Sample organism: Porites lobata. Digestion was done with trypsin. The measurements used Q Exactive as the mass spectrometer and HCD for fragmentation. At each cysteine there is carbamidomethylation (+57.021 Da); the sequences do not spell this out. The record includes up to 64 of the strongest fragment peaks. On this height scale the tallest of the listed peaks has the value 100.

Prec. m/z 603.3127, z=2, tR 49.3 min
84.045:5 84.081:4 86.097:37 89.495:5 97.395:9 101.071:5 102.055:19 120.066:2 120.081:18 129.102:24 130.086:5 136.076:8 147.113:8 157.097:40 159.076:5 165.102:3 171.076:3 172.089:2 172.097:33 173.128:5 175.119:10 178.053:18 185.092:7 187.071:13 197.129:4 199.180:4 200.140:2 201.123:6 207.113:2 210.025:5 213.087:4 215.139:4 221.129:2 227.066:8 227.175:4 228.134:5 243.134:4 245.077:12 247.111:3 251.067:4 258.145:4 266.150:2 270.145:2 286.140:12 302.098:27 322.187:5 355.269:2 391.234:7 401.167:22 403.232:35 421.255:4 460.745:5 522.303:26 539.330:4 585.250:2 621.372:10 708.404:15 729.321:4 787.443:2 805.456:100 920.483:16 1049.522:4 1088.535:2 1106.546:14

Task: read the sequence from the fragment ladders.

The precursor is at m/z 603.3127, its charge is 2+, and its neutral mass is 1204.611 Da.

y ions read from the C-terminal end; the starting point is water plus a proton (19.018):
y1 175.119: +156.101 = R
y2 322.187: +147.068 = F
y3 421.255: +99.068 = V
y4 522.303: +101.048 = T
y5 621.372: +99.069 = V
y6 708.404: +87.032 = S
y7 805.456: +97.052 = P
y8 920.483: +115.027 = D
y9 1049.522: +129.039 = E
y10 1106.546: +57.024 = G
Gap between the last y ion and the whole peptide (MH+): 99.07 = V

b ladder as read from the N-terminus, with a proton (1.007) as the base:
b(n) 157.097: +156.090 = possibly R, or G + V (order not shown)
b(n) 286.140: +129.043 = E
b(n) 401.167: +115.027 = D
b(n) 585.250: +184.083 = possibly P + S (order not shown)

Matched peptide: VGEDPSVTVFR. Calculated mass: 1204.609 Da.

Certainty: 0.99
What each peak is:
84.045  immonium E-H2O
102.055  immonium E
120.081  immonium F
129.102  a2
157.097  b2
159.076  internal-GE-CO
173.128  internal-VT-CO
175.119  y1
185.092  internal-PS
187.071  internal-GE
201.123  internal-VT
213.087  internal-DP
227.066  internal-ED-H2O
245.077  internal-ED
258.145  a3
286.140  b3
302.098  internal-GED
322.187  y2
401.167  b4
403.232  y7(2+)
421.255  y3
460.745  y8(2+)
522.303  y4
585.250  b6
621.372  y5
708.404  y6
787.443  y7-H2O
805.456  y7
920.483  y8
1049.522  y9
1088.535  y10-H2O
1106.546  y10